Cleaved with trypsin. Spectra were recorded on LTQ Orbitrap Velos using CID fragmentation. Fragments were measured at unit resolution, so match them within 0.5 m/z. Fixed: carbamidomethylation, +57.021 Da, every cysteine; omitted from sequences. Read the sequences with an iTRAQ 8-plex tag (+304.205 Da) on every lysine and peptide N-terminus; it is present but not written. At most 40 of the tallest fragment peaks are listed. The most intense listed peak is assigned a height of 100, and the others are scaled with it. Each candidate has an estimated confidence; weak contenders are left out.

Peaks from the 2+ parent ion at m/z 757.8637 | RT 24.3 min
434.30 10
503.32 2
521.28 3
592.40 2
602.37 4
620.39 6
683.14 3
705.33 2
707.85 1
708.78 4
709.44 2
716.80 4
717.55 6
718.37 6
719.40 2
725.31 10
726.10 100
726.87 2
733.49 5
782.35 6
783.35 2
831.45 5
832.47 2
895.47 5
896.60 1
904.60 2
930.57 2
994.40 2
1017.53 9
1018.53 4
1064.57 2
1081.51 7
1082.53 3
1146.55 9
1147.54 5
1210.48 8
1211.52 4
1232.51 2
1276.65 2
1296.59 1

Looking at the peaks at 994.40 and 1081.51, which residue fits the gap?
Delta = 87.11; match: serine (S) (residue mass 87.03).

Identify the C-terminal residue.
R = arginine.

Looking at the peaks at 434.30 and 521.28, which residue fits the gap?
Gap: 86.98 | Match: serine (S) | Residue mass: 87.03

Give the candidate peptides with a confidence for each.
ESVIGNCM(ox)ER
Match confidence: high

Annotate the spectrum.
434.30 → b1
725.31 → y5
1081.51 → y9
620.39 → b3
782.35 → y6
895.47 → y7
733.49 → b4
602.37 → b3-H2O
1082.53 → y9 13C
521.28 → b2
783.35 → y6 13C
994.40 → y8
592.40 → a3
904.60 → b6
503.32 → b2-H2O
896.60 → y7 13C

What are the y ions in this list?
y5, y6, y7, y8 and y9.